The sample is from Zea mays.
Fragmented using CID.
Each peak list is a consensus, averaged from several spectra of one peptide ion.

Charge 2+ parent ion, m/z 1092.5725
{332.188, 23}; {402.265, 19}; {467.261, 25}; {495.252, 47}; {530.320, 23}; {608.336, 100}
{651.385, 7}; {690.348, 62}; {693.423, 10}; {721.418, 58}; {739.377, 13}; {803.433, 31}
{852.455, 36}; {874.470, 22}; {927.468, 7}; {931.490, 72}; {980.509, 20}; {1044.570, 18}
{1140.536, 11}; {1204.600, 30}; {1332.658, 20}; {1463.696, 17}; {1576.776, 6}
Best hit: AIFYIIMQC[+57.0215]LGAIC[+57.0215]GAGVVK (60%) or ALFYIIMQC[+57.0215]LGAIC[+57.0215]GAGVVK (35%)
What each peak is, taking the likeliest candidate: {"b3": 332.188, "y4": 402.265, "a4": 467.261, "b4": 495.252, "y6": 530.320, "b5": 608.336, "y7": 690.348, "a6": 693.423, "b6": 721.418, "y8": 803.433, "b7": 852.455, "y9": 874.470, "y10": 931.490, "b8": 980.509, "y11": 1044.570, "b9": 1140.536, "y12": 1204.600, "y13": 1332.658, "y14": 1463.696, "y15": 1576.776}